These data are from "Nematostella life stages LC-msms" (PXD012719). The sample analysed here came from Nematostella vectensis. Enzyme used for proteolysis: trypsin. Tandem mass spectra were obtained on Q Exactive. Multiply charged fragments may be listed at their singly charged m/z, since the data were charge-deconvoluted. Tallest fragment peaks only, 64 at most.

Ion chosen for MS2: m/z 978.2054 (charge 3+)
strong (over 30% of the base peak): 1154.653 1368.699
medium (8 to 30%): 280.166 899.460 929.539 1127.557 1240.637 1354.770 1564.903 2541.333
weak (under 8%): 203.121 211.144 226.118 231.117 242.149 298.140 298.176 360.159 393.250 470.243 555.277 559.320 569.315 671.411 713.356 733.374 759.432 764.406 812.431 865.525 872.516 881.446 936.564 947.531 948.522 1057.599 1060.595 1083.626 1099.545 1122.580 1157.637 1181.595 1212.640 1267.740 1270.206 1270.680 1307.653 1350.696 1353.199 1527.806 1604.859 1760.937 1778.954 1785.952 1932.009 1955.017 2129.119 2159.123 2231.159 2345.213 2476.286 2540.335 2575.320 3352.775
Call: VFTLDHVSPMLQPLSLPQGLTVAEALR
Conf.: 99%
Precursor error: +1.8 ppm; Intensity explained: 73%; Cleavages seen: 15 of 26; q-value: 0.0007; Protein: Phosphoribosylformylglycinamidine synthase (NEMVEDRAFT_v1g79992, A7RFF5); Protein's organism: Nematostella vectensis; Observed mass: 2931.594 Da; Residues whose order the peaks leave open: V1-H6, P9-M10, T21-V22, A23-R27
Peak annotations: 211.144 = PL internal, 226.118 = QP internal, 242.149 = LQ internal, 280.166 = y5 2+, 298.176 = PLS internal, 470.243 = PMLQ internal, 555.277 = b10-H2O 2+, 559.320 = y5, 569.315 = y11-NH3 2+, 713.356 = b6, 733.374 = b13 2+, 759.432 = y7, 812.431 = b7, 872.516 = y8, 881.446 = b8-H2O, 899.460 = b8, 929.539 = y9, 1057.599 = y10, 1127.557 = b10, 1154.653 = y11, 1212.640 = a11, 1240.637 = b11, 1267.740 = y12, 1350.696 = b12-H2O, 1354.770 = y13, 1368.699 = b12, 1564.903 = y15, 1760.937 = b16-H2O, 1778.954 = b16